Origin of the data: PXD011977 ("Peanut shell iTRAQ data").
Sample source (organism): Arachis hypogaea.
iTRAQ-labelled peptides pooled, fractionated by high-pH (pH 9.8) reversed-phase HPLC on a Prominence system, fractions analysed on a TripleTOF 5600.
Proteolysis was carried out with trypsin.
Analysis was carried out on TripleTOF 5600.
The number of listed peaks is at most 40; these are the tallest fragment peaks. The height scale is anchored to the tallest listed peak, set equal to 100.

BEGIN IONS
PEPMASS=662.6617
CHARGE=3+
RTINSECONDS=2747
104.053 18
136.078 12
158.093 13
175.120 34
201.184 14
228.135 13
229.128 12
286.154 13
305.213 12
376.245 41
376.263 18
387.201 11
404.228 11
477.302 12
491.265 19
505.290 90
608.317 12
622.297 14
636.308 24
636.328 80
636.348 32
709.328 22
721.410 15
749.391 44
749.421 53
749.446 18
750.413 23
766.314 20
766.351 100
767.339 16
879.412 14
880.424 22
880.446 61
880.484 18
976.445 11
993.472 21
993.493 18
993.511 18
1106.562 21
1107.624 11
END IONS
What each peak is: 175.120: y1, 404.228: y4, 491.265: y5, 622.297: y6, 709.328: y7, 766.351: y8, 993.472: y10, 1106.562: y11, 376.245: b1, 505.290: b2, 636.328: b3, 749.421: b4, 880.446: b5, 158.093: y1-NH3, 229.128: y2-NH3, 286.154: y3-NH3, 387.201: y4-NH3, 976.445: y10-NH3, 477.302: a2, 993.511: p++, 228.135: int(LN), 104.053: imm M, 305.213: intact tag
ID: (itraq8)-AEMLMLNIGSMSTGAR
ID confidence: very high
Close rivals: nothing close
Mods: an iTRAQ 8-plex tag on the N-terminus
Elemental formula: C75[13C]7H144N23[15N]O26S3
Monoisotopic mass: 1985.0051 Da
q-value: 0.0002
Residues the ladder does not order: N7-I8, T13-A15